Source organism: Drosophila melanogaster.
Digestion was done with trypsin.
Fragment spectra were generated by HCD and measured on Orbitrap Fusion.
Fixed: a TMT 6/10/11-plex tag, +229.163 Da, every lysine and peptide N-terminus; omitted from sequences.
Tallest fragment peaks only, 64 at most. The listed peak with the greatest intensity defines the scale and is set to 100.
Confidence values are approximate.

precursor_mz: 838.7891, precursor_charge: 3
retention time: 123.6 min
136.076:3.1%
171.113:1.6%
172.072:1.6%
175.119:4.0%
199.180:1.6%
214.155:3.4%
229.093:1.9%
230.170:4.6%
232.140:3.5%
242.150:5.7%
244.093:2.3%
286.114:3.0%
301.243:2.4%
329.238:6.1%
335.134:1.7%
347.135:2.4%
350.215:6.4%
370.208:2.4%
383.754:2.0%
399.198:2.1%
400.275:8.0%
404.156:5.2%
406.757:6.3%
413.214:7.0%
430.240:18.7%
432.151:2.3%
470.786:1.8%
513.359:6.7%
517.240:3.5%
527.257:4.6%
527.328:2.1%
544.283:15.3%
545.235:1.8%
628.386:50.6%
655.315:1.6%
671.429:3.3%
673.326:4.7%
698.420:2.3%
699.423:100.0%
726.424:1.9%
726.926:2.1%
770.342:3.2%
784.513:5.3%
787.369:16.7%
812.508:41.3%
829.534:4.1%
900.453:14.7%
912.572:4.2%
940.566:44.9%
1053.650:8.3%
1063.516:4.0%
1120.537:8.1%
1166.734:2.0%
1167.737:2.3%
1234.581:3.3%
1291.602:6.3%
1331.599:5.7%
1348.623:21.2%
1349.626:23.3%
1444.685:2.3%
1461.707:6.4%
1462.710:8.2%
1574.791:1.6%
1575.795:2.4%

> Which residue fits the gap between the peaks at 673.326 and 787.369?
They sit 114.043 apart, and that matches asparagine (N) (residue mass 114.043).

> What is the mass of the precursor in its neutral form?
Neutral mass: 2513.345 Da; formula: (m/z − 1.00728) × 3.

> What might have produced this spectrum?
VALDAIQILGGNGYINENPTGR
Certainty: high
Close rivals: none

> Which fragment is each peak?
699.423 -> b5; 628.386 -> b4; 940.566 -> b7; 812.508 -> b6; 1349.626 -> y13 M+1; 1348.623 -> y13; 430.240 -> y4; 787.369 -> y7; 544.283 -> y5; 900.453 -> y8; 1053.650 -> b8; 1462.710 -> y14 M+1; 1120.537 -> y10; 400.275 -> b2; 413.214 -> y4-NH3; 513.359 -> b3; 1461.707 -> y14; 1291.602 -> y12; 329.238 -> b1; 242.150 -> internal IQ; 1331.599 -> y13-NH3; 784.513 -> a6; 673.326 -> y6; 230.170 -> whole tag; 527.257 -> y5-NH3; 912.572 -> a7; 1063.516 -> y9; 175.119 -> y1; 232.140 -> y2; 214.155 -> internal IQ-CO; 671.429 -> a5; 1234.581 -> y11; 770.342 -> y7-NH3; 136.076 -> immonium Y; 286.114 -> internal GGNG; 301.243 -> a1; 1575.795 -> y15 M+1; 244.093 -> internal NE; 1167.737 -> b9 M+1; 1444.685 -> y14-NH3; 1166.734 -> b9; 229.093 -> internal GGN; 335.134 -> internal NGY; 1574.791 -> y15; 172.072 -> internal GN; 655.315 -> y6-H2O; 171.113 -> internal LG

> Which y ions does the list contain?
y1, y2, y4, y5, y6, y7, y8, y9, y10, y11, y12, y13, y14 and y15.